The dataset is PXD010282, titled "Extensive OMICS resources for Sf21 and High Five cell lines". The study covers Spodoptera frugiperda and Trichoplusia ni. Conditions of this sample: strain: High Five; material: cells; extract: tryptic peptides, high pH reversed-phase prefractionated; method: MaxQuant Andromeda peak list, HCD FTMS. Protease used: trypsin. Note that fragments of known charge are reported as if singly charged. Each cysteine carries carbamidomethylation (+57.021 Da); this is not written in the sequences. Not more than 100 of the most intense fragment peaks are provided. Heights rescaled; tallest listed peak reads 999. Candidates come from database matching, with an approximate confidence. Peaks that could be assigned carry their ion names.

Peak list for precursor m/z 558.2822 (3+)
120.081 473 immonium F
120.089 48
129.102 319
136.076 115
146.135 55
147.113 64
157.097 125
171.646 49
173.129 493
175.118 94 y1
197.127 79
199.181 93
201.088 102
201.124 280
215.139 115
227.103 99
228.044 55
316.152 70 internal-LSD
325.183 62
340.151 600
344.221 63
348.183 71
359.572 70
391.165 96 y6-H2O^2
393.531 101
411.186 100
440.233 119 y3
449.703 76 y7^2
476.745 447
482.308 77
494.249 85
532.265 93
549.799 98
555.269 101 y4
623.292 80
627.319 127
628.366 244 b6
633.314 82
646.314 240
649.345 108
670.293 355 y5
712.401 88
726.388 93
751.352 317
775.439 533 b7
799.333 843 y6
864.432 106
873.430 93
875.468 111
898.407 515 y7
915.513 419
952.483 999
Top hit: KLLSDAFVEDDQHR
Posterior probability: 99%
Modified residues: none | Chemical formula: C72H113N21O25 | Monoisotopic mass: 1671.8216 Da | Error: +1.9 ppm | Explained intensity: 34% | Backbone bonds with an ion: 7 of 13 | From protein: RUN and TBC1 domain-containing protein 3 (LOC113492903, A0A7E5VDS1) | Species: Trichoplusia ni | Measured neutral mass: 1671.825 Da | Order not shown by the fragments: K1-A6, Q12-H13